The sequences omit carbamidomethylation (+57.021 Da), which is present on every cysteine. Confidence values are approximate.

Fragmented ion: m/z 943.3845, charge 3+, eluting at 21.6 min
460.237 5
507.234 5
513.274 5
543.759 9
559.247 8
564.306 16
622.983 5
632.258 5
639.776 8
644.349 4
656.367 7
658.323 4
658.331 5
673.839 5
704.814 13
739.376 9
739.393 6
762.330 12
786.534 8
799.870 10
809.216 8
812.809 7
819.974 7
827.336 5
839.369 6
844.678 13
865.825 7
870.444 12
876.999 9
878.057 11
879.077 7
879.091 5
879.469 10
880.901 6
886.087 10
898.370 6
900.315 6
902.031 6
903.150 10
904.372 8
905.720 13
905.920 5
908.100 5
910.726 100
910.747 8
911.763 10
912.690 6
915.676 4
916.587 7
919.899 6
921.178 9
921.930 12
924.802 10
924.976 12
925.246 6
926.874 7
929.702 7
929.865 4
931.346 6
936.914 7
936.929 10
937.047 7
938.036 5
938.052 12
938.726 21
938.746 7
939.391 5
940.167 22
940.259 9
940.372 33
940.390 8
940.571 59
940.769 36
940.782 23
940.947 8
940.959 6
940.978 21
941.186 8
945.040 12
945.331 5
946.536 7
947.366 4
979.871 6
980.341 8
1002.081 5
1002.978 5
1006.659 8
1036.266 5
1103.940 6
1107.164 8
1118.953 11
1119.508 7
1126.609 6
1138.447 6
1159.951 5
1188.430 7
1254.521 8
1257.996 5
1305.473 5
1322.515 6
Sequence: no confident match

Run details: The sample is from Homo sapiens. The sample: strain: HEK293T; material: cell lysate; extract: TiO2 phosphopeptide enrichment; genotype: GFP only (control). Protein digestion was performed with trypsin.